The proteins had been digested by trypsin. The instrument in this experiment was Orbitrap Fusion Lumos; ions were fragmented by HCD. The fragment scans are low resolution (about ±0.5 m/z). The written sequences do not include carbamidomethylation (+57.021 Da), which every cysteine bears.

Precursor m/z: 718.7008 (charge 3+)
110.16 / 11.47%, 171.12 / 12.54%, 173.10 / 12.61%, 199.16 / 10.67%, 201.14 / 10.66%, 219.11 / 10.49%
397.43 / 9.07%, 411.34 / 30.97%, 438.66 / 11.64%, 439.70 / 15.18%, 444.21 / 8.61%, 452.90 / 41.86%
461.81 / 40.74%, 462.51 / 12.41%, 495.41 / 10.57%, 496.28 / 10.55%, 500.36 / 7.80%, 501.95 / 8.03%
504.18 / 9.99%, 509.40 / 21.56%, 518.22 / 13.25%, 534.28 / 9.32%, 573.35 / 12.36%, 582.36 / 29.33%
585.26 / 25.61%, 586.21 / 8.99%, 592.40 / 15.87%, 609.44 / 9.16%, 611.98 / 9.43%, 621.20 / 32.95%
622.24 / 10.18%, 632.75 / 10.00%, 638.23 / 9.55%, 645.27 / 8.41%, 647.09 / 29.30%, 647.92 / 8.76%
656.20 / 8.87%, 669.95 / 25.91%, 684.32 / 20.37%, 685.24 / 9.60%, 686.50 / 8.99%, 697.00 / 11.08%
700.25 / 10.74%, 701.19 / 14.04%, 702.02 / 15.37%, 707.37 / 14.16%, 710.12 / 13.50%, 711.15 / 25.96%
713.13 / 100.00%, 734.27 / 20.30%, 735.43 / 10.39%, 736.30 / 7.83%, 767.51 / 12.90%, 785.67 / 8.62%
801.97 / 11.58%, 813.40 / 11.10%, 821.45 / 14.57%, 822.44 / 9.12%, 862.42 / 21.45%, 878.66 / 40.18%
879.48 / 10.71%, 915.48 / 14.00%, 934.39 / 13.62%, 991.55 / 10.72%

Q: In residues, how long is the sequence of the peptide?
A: Number of residues: 19.

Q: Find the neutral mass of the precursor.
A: It comes to 2153.081 Da, via (m/z − 1.00728) × 3.

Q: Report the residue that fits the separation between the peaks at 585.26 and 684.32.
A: The gap comes to 99.06. The residue that fits is valine (V), residue mass 99.07.

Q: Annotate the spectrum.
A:
ion	m/z
y5	534.28
y6	621.20
y7	734.27
y8	862.42
y14++	785.67
b5	585.26
b6	684.32
b7	821.45
b7++	411.34
b8++	461.81
b9++	518.22
b10++	582.36
b11++	647.09
b12++	711.15
b13++	767.51
b9-H2O++	509.40
H immonium	110.16
b5 iso1	586.21
y6 iso1	622.24
b6 iso1	685.24
y7 iso1	735.43
b7 iso1	822.44

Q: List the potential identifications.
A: RVEAEVHTIQEQISSQGSR - 99%

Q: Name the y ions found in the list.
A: y5, y6, y7, y8 and y14.

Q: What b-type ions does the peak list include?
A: b5, b6, b7, b8, b9, b10, b11, b12 and b13.

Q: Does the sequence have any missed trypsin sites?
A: The number of missed sites is 1: after R1.